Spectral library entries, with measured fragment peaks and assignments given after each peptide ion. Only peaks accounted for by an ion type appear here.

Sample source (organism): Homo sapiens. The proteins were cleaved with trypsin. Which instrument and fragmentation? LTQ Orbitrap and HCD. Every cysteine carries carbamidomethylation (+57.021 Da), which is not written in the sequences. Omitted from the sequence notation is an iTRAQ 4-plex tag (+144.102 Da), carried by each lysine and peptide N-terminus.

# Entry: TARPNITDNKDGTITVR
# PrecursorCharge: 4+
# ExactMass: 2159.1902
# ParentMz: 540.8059
| mz | RA | Ion |
| ---: | ---: | ---: |
| 158.092 | 99 | y1-NH3 |
| 175.119 | 213 | y1 |
| 375.235 | 89 | y3 |
| 456.273 | 228 | b3-NH3 |
| 467.269 | 112 | b10+++ |
| 488.318 | 104 | y4 |
| 498.277 | 77 | b8-H2O++ |
| 502.279 | 144 | DNK internal |
| 505.612 | 678 | b11+++ |
| 507.280 | 1000 | b8++ |
| 536.305 | 98 | p-H2O++++ |
| 536.554 | 214 | p-NH3++++ |
| 536.803 | 175 | p-NH3++++ isotope |
| 565.822 | 102 | y9-NH3++ |
| 574.333 | 824 | y9++ |
| 623.340 | 60 | y10-NH3++ |
| 631.848 | 81 | y10++ |
| 639.022 | 58 | y16+++ |
| 639.356 | 89 | y16+++ isotope |
| 646.388 | 575 | y6 |
| 667.366 | 171 | b5-NH3 |
| 682.371 | 195 | y11++ |
| 738.910 | 54 | y12++ |
| 761.417 | 126 | y7 |
Confidence: very high, 99%

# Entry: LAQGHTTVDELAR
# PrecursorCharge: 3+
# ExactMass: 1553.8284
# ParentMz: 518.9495
| mz | RA | Ion |
| ---: | ---: | ---: |
| 110.071 | 302 | H immonium |
| 145.108 | 829 | whole tag |
| 158.092 | 264 | y1-NH3 |
| 175.119 | 662 | y1 |
| 258.194 | 248 | b1 |
| 326.189 | 198 | b5++ |
| 359.241 | 406 | y3 |
| 367.708 | 159 | b6-H2O++ |
| 376.713 | 226 | b6++ |
| 418.230 | 174 | b7-H2O++ |
| 429.294 | 171 | a3 |
| 457.291 | 488 | b3 |
| 488.283 | 984 | y4 |
| 512.265 | 169 | y9-H2O++ |
| 512.947 | 1000 | p-H2O+++ |
| 514.313 | 649 | b4 |
| 525.280 | 175 | b9-H2O++ |
| 603.310 | 863 | y5 |
| 702.379 | 643 | y6 |
| 803.427 | 446 | y7 |
| 904.477 | 204 | y8 |
Confidence: very high, 99%

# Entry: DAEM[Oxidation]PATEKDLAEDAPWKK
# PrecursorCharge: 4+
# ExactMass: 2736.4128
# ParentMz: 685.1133
| mz | RA | Ion |
| ---: | ---: | ---: |
| 260.139 | 58 | b1 |
| 282.212 | 12 | y2++ |
| 291.217 | 127 | y1 |
| 331.176 | 25 | b2 |
| 375.252 | 48 | y3++ |
| 388.232 | 16 | KD internal |
| 423.778 | 422 | y4++ |
| 432.224 | 27 | a3 |
| 459.296 | 1000 | y5++ |
| 460.219 | 125 | b3 |
| 516.810 | 18 | y6++ |
| 543.255 | 87 | b4-CH4SO |
| 563.417 | 69 | y2 |
| 607.254 | 67 | b4 |
| 618.325 | 14 | TEKD internal |
| 627.374 | 13 | APWK internal |
| 655.035 | 12 | y13+++ |
| 669.113 | 193 | p-CH4SO++++ |
| 673.391 | 22 | y9++ |
| 680.862 | 32 | p-NH3++++ |
| 681.116 | 22 | p-NH3++++ isotope |
| 696.832 | 23 | b10++ |
| 711.064 | 27 | y15+++ |
| 711.401 | 67 | y15+++ isotope |
| 730.904 | 13 | y10++ |
| 731.403 | 14 | y10++ isotope |
| 749.495 | 39 | y3 |
| 786.415 | 12 | PATEKD internal |
| 846.549 | 39 | y4 |
| 910.926 | 17 | b14++ |
| 911.430 | 26 | b14++ isotope |
Confidence: very high, 99%

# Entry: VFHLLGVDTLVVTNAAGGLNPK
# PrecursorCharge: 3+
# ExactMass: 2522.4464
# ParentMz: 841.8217
| mz | RA | Ion |
| ---: | ---: | ---: |
| 110.071 | 143 | H immonium |
| 120.081 | 282 | F immonium |
| 145.109 | 185 | whole tag |
| 183.112 | 48 | VT-H2O internal |
| 201.122 | 37 | VT internal |
| 212.102 | 45 | NP internal |
| 216.097 | 37 | TN internal |
| 291.215 | 497 | y1 |
| 370.257 | 103 | y2-H2O |
| 377.740 | 36 | b5++ |
| 388.267 | 1000 | y2 |
| 406.251 | 173 | b6++ |
| 455.784 | 59 | b7++ |
| 484.300 | 51 | y3-H2O |
| 485.283 | 31 | y3-NH3 |
| 500.310 | 89 | a3 |
| 502.312 | 87 | y3 |
| 513.299 | 126 | b8++ |
| 528.305 | 218 | b3 |
| 554.817 | 182 | b9-H2O++ |
| 563.824 | 56 | b9++ |
| 611.360 | 36 | b10-H2O++ |
| 613.392 | 52 | a4 |
| 620.360 | 33 | b10++ |
| 620.865 | 47 | b10++ isotope |
| 641.389 | 119 | b4 |
| 669.900 | 31 | b11++ |
| 672.415 | 51 | y5 |
| 729.437 | 204 | y6 |
| 754.472 | 91 | b5 |
| 800.474 | 72 | y7 |
| 811.495 | 48 | b6 |
Confidence: very high, 99%